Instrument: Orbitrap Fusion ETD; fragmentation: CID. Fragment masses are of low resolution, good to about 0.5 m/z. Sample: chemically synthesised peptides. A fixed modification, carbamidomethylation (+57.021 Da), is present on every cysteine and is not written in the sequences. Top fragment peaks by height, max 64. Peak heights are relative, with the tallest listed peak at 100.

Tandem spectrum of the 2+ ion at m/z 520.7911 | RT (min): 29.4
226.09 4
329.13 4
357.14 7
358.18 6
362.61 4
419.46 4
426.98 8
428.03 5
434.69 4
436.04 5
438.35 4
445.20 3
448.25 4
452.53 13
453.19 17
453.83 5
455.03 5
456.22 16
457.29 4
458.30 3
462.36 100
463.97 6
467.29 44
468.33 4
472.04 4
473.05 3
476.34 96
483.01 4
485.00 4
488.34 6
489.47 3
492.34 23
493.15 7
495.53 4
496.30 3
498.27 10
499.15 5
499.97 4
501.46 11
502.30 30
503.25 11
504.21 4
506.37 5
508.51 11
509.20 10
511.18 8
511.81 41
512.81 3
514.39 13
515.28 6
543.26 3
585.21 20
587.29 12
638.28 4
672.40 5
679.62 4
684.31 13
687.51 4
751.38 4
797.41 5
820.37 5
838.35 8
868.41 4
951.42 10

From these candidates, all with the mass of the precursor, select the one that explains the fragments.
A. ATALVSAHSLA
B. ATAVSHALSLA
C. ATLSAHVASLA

The answer is A, ATALVSAHSLA. Matching b and y ions: 16 for A, 10 for B and 8 for C.

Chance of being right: 99%
Identified fragments: {"226.09": "b3-H2O", "329.13": "a4", "357.14": "b4", "434.69": "y9++", "456.22": "b5", "457.29": "b5 iso1", "476.34": "b10++ or y10-H2O++", "498.27": "y5", "511.81": "precursor-H2O++", "543.26": "b6", "585.21": "y6", "684.31": "y7", "751.38": "b8", "797.41": "y8", "820.37": "b9-H2O", "838.35": "b9", "868.41": "y9", "951.42": "b10"}